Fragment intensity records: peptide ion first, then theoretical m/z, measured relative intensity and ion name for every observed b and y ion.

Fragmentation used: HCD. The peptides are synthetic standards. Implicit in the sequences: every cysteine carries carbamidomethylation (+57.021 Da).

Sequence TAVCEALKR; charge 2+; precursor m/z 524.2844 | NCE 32
173.092 64 b2
175.119 23 y1
272.160 13 b3
303.214 7 y2
388.708 35 y6²⁺
416.298 8 y3
432.191 2 b4
438.242 59 y7²⁺
473.761 19 y8²⁺
487.335 22 y4
616.378 36 y5
745.355 2 b7
776.408 100 y6
875.477 50 y7
946.514 4 y8

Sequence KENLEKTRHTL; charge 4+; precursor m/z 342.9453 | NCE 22
132.102 37 y1
233.150 37 y2
314.182 10 y5²⁺
333.198 20 y8³⁺
371.212 10 y9³⁺
372.188 40 b3
378.230 100 y6²⁺
379.544 23 b9³⁺
413.226 40 b10³⁺
414.226 50 y10³⁺
442.751 100 y7²⁺
485.272 27 b4
499.293 23 y8²⁺
500.283 10 b8²⁺
627.357 17 y5

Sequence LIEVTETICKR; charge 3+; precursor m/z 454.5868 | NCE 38
175.119 49 y1
227.175 14 b2
303.214 11 y2
339.192 11 y5²⁺
356.218 5 b3
403.713 6 y6²⁺
454.237 22 y7²⁺
463.245 51 y3
503.771 5 y8²⁺
568.292 2 y9²⁺
576.329 45 y4
677.376 100 y5
806.419 53 y6
907.467 100 y7
1006.535 19 y8
1135.578 5 y9

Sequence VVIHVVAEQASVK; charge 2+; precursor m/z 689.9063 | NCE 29
147.113 19 y1
199.144 31 b2
246.181 7 y2
312.228 5 b3
333.213 7 y3
404.250 6 y4
449.287 44 b4
488.285 5 b9²⁺
523.803 2 b10²⁺
532.309 5 y5
534.296 100 y10²⁺
548.355 33 b5
567.319 3 b11²⁺
590.838 54 y11²⁺
640.372 8 y12²⁺
647.424 14 b6
661.352 13 y6
718.461 7 b7
732.389 27 y7
831.457 78 y8
847.504 5 b8
930.525 60 y9
975.562 2 b9
1046.599 4 b10
1067.584 31 y10
1133.631 4 b11
1180.668 9 y11
1232.700 2 b12

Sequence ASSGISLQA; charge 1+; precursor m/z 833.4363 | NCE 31
159.076 16 b2
218.114 98 y2
303.130 89 b4
331.198 34 y3
416.214 68 b5
418.230 39 y4
503.246 100 b6
588.335 27 y6
616.330 50 b7
744.389 25 b8

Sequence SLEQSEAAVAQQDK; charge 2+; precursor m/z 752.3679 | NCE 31
147.113 11 y1
201.123 63 b2
262.140 12 y2
330.166 29 b3
390.198 24 y3
458.225 18 b4
518.257 31 y4
545.257 10 b5
589.294 100 y5
688.362 70 y6
745.336 4 b7
759.400 70 y7
816.373 10 b8
830.437 78 y8
915.442 3 b9
959.479 47 y9
1046.511 97 y10
1174.570 28 y11
1303.612 16 y12

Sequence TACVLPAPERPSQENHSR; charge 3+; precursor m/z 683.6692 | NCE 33
173.092 5 b2
175.119 8 y1
262.151 3 y2
333.123 10 b3
432.191 4 b4
513.253 3 y4
555.774 3 y9²⁺
668.821 5 y11²⁺
704.340 4 y12²⁺
752.866 100 y13²⁺
809.408 28 y14²⁺
810.418 4 b8
858.942 17 y15²⁺
938.958 9 y16²⁺
939.460 6 b9
954.439 4 y8

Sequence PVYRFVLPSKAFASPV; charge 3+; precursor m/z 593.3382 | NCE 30
118.086 3 y1
197.128 5 b2
215.139 100 y2
302.171 7 y3
332.184 8 b5²⁺
381.719 22 b6²⁺
438.261 13 b7²⁺
452.250 6 y9²⁺
486.787 3 b8²⁺
516.293 6 b4
530.303 1 b9²⁺
594.350 1 b10²⁺
629.869 4 b11²⁺
663.361 5 b5
703.403 2 b12²⁺
738.922 2 b13²⁺
762.430 31 b6
782.438 9 b14²⁺
791.443 5 y14²⁺
806.441 2 y8
840.977 2 y15²⁺
875.514 51 b7
903.493 15 y9
972.567 2 b8
1059.599 4 b9

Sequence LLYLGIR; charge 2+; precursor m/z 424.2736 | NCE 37
175.119 41 y1
227.175 20 b2
288.203 2 y2
345.224 36 y3
458.309 44 y4
621.372 100 y5
734.456 21 y6

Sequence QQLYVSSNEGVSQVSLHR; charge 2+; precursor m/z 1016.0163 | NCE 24
175.119 31 y1
257.124 19 b2
312.178 18 y2
370.208 16 b3
512.294 26 y4
533.272 23 b4
611.362 12 y5
632.340 21 b5
739.421 11 y6
826.453 44 y7
831.416 9 y15²⁺
887.958 27 y16²⁺
982.543 34 y9
1111.585 21 y10
1205.580 12 b11
1225.628 19 y11
1312.660 28 y12
1399.692 100 y13
1498.761 36 y14
1661.824 23 y15
1774.908 12 y16
1856.914 10 b17

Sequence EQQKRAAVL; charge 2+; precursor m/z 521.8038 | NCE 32
132.102 58 y1
231.170 29 y2
258.108 26 b2
393.253 16 y7²⁺
406.722 28 b7²⁺
456.257 45 b8²⁺
529.346 50 y5
657.441 45 y6
670.363 16 b5
785.499 100 y7
812.437 32 b7
911.506 18 b8